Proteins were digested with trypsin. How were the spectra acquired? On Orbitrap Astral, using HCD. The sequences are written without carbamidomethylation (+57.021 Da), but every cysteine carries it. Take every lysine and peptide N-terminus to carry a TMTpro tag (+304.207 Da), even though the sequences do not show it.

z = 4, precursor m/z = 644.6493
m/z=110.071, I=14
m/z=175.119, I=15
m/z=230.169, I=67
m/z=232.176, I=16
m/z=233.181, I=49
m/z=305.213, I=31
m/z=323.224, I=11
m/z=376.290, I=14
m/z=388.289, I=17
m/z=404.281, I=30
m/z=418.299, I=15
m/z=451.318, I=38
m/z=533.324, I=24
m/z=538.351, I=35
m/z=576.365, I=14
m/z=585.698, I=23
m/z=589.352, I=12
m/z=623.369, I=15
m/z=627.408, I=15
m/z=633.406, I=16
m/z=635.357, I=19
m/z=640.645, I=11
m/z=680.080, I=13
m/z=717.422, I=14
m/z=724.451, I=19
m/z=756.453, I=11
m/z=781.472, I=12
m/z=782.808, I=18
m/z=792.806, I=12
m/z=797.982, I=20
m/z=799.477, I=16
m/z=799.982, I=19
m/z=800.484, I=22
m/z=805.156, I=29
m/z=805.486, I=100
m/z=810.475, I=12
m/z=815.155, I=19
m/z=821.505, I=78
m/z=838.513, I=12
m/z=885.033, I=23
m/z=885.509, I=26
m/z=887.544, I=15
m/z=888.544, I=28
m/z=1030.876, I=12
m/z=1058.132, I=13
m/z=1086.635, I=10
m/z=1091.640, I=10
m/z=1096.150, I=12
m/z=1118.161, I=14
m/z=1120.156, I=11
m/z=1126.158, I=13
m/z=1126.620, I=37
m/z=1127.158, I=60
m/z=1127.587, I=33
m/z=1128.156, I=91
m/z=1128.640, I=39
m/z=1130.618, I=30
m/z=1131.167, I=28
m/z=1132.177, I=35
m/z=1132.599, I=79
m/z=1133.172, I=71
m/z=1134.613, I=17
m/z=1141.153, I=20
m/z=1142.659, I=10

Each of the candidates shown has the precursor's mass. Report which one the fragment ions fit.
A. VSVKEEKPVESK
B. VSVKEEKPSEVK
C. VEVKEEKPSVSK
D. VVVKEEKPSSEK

VEVKEEKPSVSK (C). b and y ions matched: 5 for A, 3 for B, 10 for C and 2 for D.

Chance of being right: 99%
What each peak is: 451.318 is y1 | 538.351 is y2 | 724.451 is y4 | 821.505 is y5 | 627.408 is y6^2 | 756.453 is y8^2 | 404.281 is b1 | 533.324 is b2 | 585.698 is b7^3 | 680.080 is b10^3 | 376.290 is a1 | 305.213 is tag ion